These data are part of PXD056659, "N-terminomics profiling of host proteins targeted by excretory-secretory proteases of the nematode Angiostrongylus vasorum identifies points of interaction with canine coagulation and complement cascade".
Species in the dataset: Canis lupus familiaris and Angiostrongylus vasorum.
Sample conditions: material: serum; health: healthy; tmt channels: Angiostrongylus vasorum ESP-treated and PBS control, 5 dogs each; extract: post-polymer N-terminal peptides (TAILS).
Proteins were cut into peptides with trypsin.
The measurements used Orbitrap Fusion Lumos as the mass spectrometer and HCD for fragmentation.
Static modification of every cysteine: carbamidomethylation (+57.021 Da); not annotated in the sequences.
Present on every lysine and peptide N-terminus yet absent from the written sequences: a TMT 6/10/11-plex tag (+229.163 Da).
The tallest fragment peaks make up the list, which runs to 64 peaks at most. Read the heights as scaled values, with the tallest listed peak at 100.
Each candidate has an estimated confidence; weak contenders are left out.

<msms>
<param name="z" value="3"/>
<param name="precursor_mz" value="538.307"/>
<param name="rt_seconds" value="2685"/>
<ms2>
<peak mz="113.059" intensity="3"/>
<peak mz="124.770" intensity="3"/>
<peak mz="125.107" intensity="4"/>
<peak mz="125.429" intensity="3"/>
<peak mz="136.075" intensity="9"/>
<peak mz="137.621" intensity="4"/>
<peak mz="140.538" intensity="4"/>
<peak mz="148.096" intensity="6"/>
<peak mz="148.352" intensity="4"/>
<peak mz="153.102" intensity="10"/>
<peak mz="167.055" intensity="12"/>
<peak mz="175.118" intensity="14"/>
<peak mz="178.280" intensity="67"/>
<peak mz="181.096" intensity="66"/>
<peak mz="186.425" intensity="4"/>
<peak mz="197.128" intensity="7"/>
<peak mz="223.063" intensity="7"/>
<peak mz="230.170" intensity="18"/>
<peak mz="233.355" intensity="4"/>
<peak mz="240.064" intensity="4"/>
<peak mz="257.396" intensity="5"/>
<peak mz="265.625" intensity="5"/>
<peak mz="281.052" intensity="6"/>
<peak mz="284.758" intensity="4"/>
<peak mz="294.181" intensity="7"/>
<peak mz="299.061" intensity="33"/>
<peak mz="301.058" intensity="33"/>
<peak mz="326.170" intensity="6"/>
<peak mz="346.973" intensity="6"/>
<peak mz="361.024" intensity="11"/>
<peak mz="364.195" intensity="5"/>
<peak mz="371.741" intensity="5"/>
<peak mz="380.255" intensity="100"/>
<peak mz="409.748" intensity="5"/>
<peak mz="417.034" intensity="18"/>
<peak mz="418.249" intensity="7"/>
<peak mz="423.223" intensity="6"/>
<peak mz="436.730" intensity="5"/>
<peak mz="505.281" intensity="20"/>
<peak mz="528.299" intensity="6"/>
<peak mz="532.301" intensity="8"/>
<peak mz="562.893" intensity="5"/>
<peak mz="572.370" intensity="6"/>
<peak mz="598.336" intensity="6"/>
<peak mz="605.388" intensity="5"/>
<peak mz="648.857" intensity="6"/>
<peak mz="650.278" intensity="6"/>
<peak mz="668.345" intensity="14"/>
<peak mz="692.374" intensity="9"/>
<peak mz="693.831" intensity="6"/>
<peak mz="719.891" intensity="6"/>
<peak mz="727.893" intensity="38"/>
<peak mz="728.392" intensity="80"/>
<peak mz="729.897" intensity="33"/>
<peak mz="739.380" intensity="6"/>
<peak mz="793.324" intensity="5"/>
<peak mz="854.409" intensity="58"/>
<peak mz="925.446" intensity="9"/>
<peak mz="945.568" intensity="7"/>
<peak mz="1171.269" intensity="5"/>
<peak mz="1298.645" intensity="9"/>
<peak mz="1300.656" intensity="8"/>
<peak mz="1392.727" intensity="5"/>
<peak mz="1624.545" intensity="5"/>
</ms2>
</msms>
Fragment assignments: y1 +R = 175.118; y5 2+ = 380.255; y7 +AD = 945.568; y9 2+ +SY = 598.336; y10 2+ +T = 648.857; b2 +ST = 418.249; b3 +S = 505.281; b4 +Y = 668.345; b5 +A = 739.380; b6 +D = 854.409; b7 +A = 925.446; y3-NH3 = 572.370; y5-NH3 2+ = 371.741; p-H2O 3+ = 532.301; imm(Y) = 136.075; whole tag = 230.170
Interpretation: STSYADAVKGR [confident, 99%]
Monoisotopic mass: 1611.8986 Da
Intensity explained: 33%
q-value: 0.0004
Residues whose order the peaks leave open: V8-G10